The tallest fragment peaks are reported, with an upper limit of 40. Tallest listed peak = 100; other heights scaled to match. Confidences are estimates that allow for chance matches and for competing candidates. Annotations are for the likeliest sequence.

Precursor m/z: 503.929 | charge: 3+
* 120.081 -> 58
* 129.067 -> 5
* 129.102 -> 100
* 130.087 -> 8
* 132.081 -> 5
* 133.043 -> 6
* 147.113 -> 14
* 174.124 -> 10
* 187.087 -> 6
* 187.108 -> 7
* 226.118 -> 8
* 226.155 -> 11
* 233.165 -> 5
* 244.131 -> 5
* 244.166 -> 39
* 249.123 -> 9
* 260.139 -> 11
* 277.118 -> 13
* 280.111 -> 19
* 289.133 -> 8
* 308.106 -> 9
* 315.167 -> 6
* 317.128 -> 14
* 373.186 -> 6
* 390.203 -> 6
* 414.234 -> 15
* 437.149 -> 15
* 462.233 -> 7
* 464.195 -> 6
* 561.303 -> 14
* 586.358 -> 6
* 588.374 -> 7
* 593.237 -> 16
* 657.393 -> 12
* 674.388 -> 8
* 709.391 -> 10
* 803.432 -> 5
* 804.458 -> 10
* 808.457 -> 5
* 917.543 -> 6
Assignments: a1 at 129.10 | immonium F at 120.08 | y2 at 244.17 | internal C(+57.02)F-CO at 280.11 | b4 at 593.24 | internal C(+57.02)FE at 437.15 | internal ADKV at 414.23 | y1 at 147.11 | b2 at 317.13 | internal FE at 277.12 | y6 at 657.39 | y2-H2O at 226.16 | y7 at 804.46 | internal C(+57.02)F at 308.11 | internal FE-CO at 249.12 | a2 at 289.13 | y1-NH3 at 130.09 | internal FADK at 462.23 | b3 at 464.20 | immonium C(cam) at 133.04 | y5 at 586.36 | y8 at 917.54 | internal FEL at 390.20 | internal ADK at 315.17 | internal DK at 244.13
Peptide call: (+57.02)-VC(+57.02)FELFADKVPK
Confidence: 90%
PTMs: carbamidomethylation on the N-terminus and carbamidomethylation on C2
Formula: C70H108N16O19S
Matched intensity: 79%
Backbone bonds with an ion: 8 of 11
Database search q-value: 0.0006
Source protein: Peptidyl-prolyl cis-trans isomerase (PPIA, F6X6A6)
Taxon: Equus caballus

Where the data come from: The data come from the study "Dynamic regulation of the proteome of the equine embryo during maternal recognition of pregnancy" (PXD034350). The analysed material came from Equus caballus. The sample: material: embryo (conceptus). Proteolysis was carried out with trypsin. MS instrument: Q Exactive HF | fragmentation: HCD.